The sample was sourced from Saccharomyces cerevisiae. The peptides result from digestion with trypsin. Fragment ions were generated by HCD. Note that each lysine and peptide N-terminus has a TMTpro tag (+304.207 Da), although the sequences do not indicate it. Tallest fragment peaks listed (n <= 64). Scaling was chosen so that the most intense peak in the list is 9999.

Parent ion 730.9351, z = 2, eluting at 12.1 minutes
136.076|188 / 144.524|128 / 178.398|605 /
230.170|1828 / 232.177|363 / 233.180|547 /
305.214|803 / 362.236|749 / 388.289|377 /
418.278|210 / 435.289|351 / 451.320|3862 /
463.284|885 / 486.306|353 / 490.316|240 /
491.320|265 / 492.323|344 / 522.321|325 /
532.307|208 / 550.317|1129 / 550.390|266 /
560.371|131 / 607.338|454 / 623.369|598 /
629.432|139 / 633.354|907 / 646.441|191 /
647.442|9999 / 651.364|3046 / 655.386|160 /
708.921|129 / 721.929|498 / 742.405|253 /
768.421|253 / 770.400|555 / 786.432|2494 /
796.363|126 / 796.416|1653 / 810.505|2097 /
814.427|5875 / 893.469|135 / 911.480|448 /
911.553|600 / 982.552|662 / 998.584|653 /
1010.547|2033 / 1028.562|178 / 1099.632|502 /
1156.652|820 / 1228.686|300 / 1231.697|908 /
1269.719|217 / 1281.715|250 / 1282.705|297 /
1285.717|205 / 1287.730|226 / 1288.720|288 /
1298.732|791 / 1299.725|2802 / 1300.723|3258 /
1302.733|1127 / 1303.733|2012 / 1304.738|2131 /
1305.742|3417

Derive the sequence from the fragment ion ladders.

Taking the precursor at m/z 730.9351 with its charge of 2+, we get a neutral mass of 1459.856 Da.

y fragments, read from the C-terminus, starting with one water and one proton (19.018):
y1 451.320: +432.302 = K(+304.21)
y2 550.390: +99.070 = V
y3 647.442: +97.052 = P
y4 810.505: +163.063 = Y
y5 911.553: +101.048 = T
y6 998.584: +87.031 = S
y7 1099.632: +101.048 = T
Mass difference, last y ion to MH+: 361.23 = G with the terminal +304.21

Here is the b series, read from the N-terminus and starting from a proton (1.007):
b1 362.236: +361.229 = G with the terminal +304.21
b2 463.284: +101.048 = T
b3 550.317: +87.033 = S
b4 651.364: +101.047 = T
b5 814.427: +163.063 = Y
b6 911.480: +97.053 = P
b7 1010.547: +99.067 = V
Final b -> MH+ less water: 432.31 = K(+304.21)

The peptide GTSTYPVK is the match, with a theoretical mass of 1459.853 Da.

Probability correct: 0.99
Assigned peaks: 451.320 is y1, 550.390 is y2, 647.442 is y3, 810.505 is y4, 911.553 is y5, 998.584 is y6, 1099.632 is y7, 362.236 is b1, 463.284 is b2, 550.317 is b3, 651.364 is b4, 814.427 is b5, 911.480 is b6, 1010.547 is b7, 629.432 is y3-H2O, 532.307 is b3-H2O, 633.354 is b4-H2O, 796.416 is b5-H2O, 893.469 is b6-H2O, 435.289 is a2, 522.321 is a3, 623.369 is a4, 786.432 is a5, 982.552 is a7, 721.929 is precursor-H2O++, 136.076 is Imm-Y, 305.214 is intact tag